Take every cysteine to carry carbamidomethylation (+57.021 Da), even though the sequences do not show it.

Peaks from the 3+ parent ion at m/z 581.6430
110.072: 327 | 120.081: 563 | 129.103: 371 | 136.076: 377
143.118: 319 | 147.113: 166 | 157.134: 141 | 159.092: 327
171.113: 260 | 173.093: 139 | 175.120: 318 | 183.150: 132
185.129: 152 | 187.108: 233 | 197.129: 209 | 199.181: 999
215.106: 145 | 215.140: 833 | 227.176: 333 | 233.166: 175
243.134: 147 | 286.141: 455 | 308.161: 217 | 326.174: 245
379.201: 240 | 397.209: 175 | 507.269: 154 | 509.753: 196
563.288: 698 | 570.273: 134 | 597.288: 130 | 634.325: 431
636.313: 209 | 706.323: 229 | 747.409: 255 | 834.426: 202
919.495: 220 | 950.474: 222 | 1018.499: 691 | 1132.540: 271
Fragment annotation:
175.120,y1
706.323,y5
1018.499,y8
509.753,y8++
1132.540,y9
227.176,b2
199.181,a2
286.141,int AVD
159.092,imm W
First choice: IIAVDVNPSKEEWSR, high
Mods: none
Molecular formula: C77H123N21O25
Matched intensity: 32%
Cleavages seen: 5 of 14
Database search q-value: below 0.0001
Protein's organism: Neurospora crassa
Precursor neutral mass: 1741.907 Da
Stretches of unproven order: A3-V6, P8-K10, E11-S14

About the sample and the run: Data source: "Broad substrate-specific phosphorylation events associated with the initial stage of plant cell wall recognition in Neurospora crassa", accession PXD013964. The sample originates from Neurospora crassa. Sample conditions: strain: FGSC 2489; genotype: wild type; medium: Vogel's salts, pre-grown on 2% sucrose; treatment: cellobiose; dose: 0.5%; time: 2 minute. Digestion of the proteins employed trypsin. The mass spectrometer was Q Exactive.